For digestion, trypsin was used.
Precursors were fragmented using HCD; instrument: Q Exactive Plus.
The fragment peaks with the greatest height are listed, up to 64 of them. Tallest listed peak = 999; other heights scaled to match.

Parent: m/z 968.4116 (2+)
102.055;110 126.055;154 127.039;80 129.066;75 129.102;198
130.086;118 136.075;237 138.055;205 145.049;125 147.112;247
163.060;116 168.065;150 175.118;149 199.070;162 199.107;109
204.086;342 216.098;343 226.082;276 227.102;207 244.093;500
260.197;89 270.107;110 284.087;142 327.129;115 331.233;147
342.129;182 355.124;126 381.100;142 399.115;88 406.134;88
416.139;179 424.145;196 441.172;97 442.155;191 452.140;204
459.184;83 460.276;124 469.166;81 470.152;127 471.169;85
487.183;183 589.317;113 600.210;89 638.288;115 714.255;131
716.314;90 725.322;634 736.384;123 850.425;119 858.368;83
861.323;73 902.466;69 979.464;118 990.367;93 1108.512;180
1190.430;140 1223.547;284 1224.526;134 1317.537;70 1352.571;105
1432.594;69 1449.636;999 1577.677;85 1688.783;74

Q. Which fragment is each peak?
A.
147.11 → y1 +K
260.20 → y2 +I
331.23 → y3 +A
460.28 → y4 +E
589.32 → y5 +E
736.38 → y6 +F
850.43 → y7 +N
979.46 → y8 +E
1108.51 → y9 +E
1223.55 → y10 +D
1352.57 → y11 +E
1449.64 → y12 +P
725.32 → y12^2
1577.68 → y14 +GA
244.09 → b2 +NE
416.14 → b4 +N(deam)G
487.18 → b5 +A
129.10 → y1-H2O
130.09 → y1-NH3
1432.59 → y12-NH3
716.31 → y12-H2O^2
226.08 → b2-H2O
399.12 → b4-NH3
469.17 → b5-H2O
470.15 → b5-NH3
216.10 → a2
459.18 → a5
129.07 → int(GA)
199.11 → int(PE-CO)
227.10 → int(PE)
342.13 → int(PED)
471.17 → int(PEDE)
600.21 → int(PEDEE)
714.26 → int(PEDEEN)
102.06 → Imm-E

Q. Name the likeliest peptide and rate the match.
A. NEN(deam)GAPEDEENFEEAIK (98%)